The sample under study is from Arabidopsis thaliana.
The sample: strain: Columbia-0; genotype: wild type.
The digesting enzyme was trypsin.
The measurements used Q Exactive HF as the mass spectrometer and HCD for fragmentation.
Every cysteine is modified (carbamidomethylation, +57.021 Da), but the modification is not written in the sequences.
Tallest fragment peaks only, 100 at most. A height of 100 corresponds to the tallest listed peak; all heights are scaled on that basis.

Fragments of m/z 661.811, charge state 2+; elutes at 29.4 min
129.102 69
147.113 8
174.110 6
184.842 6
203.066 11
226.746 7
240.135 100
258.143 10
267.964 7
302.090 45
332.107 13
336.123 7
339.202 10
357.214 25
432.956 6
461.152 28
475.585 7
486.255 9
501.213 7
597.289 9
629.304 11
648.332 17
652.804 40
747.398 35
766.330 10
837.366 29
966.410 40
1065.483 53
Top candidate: EKVEAEMETEK
Conf.: 99%
Modified residues: none
Calculated monoisotopic mass: 1321.6071 Da
Intensity explained: 66%
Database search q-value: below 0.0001
Neutral mass: 1321.607 Da
Residues the ladder does not order: E6-E10
Marked peaks:
- y_1, 147.113
- y_6, 766.330
- y_7, 837.366
- y_8, 966.410
- y_9, 1065.483
- y_10^2+, 597.289
- b_2, 258.143
- b_3, 357.214
- b_4, 486.255
- y_1-H2O, 129.102
- b_2-H2O, 240.135
- b_3-H2O, 339.202
- p-H2O^2+, 652.804